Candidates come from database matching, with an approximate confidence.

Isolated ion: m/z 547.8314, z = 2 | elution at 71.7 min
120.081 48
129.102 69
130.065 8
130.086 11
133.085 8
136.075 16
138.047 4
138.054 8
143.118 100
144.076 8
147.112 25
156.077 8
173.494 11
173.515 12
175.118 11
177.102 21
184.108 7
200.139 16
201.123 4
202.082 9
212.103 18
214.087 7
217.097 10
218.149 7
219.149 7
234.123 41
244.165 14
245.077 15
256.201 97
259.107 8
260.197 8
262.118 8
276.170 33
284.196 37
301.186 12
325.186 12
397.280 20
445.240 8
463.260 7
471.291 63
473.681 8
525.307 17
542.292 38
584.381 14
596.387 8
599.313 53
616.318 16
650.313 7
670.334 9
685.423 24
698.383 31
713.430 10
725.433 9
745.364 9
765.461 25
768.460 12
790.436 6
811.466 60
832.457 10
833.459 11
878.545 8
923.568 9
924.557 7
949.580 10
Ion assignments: 147.112 = y1, 445.240 = y5, 542.292 = y6, 599.313 = y7, 698.383 = y8, 811.466 = y9, 924.557 = y10, 284.196 = b2, 397.280 = b3, 129.102 = y1-H2O, 130.086 = y1-NH3, 143.118 = a1, 256.201 = a2, 202.082 = internal GSG
Peptide call: [Carbamidomethyl]-IILVGPPGSGK
How sure: 80%
Observed mass: 1093.648 Da

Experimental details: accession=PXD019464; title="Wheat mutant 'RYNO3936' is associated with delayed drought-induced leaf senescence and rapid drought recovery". The sample derives from Triticum aestivum. Sample conditions: material: leaf. Digested with trypsin. Recorded on Orbitrap Fusion.